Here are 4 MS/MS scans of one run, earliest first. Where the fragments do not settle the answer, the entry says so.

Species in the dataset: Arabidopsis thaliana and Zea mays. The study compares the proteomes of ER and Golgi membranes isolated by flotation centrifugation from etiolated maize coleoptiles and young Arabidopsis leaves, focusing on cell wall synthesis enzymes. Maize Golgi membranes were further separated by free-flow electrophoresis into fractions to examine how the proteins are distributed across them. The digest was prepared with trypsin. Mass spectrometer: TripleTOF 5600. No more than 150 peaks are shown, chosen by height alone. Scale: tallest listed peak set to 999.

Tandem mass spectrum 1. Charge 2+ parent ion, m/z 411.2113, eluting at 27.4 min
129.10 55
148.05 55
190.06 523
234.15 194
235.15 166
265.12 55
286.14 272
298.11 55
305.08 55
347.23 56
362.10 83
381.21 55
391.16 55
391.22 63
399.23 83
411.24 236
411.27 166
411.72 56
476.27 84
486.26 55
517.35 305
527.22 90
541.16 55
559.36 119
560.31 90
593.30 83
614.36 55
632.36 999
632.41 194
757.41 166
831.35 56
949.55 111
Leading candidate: [Acetyl]-M[Oxidation]DGLLSK 65%
Explained peaks: 234.15 y2 | 347.23 y3 | 517.35 y5 | 632.36 y6 | 190.06 b1 | 305.08 b2 | 362.10 b3 | 129.10 y1-H2O | 614.36 y6-H2O | 298.11 b3-CH4SO | 286.14 internal DGL | 399.23 internal DGLL

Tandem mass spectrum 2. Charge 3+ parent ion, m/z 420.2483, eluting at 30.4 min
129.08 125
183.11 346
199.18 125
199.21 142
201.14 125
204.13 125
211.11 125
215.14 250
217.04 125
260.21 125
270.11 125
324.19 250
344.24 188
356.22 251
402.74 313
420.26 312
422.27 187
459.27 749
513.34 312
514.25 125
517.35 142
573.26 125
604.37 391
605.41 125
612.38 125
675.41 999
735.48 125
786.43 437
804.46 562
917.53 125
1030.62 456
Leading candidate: EVLLEASEKLK 98%
Molecular formula: C56H99N13O19
Explained peaks: 517.35 y4 | 604.37 y5 | 675.41 y6 | 804.46 y7 | 402.74 y7^2 | 917.53 y8 | 459.27 y8^2 | 1030.62 y9 | 786.43 y7-H2O | 211.11 b2-H2O | 324.19 b3-H2O | 356.22 internal LLE

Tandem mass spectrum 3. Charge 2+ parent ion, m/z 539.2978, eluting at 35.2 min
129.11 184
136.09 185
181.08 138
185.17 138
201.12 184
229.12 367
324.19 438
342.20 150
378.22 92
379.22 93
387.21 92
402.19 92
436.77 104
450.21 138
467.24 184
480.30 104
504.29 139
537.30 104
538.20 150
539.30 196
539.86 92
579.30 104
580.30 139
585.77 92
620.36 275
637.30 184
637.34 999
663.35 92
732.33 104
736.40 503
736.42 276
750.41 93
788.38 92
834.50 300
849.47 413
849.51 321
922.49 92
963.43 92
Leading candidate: EVLVGLYER 75%
Explained peaks: 467.24 y3 | 580.30 y4 | 637.34 y5 | 736.40 y6 | 849.47 y7 | 229.12 b2 | 342.20 b3 | 450.21 y3-NH3 | 324.19 b3-H2O | 480.30 b5-H2O | 201.12 a2 | 539.30 p^2

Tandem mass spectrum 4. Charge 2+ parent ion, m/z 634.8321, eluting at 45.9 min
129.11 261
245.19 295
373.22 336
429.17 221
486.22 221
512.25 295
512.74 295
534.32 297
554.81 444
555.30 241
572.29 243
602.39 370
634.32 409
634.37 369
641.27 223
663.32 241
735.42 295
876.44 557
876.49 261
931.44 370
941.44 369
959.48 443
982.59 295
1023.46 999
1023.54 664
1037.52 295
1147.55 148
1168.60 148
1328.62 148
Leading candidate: no confident match